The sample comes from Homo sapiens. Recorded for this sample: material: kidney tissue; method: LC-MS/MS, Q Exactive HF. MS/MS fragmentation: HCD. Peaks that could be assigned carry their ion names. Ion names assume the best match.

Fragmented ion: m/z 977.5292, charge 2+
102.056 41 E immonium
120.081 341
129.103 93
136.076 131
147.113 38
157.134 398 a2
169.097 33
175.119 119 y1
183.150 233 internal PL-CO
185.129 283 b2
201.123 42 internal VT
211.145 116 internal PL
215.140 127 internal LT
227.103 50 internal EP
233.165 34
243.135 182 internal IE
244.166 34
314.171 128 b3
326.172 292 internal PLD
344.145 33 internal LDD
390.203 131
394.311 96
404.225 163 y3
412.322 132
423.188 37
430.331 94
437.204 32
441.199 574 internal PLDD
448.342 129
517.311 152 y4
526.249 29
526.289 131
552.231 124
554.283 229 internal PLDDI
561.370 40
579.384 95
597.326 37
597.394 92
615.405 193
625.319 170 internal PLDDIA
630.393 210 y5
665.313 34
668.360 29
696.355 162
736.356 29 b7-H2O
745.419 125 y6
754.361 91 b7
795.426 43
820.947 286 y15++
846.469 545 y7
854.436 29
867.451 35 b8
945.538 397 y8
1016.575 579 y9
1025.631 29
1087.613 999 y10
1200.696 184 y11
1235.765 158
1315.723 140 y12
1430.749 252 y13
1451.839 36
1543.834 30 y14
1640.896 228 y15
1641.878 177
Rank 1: AIEPLDDIAAVTDILTQR
Posterior probability: 99%
PTMs: none; Molecular formula: C85H144N22O30; Taxon: Homo sapiens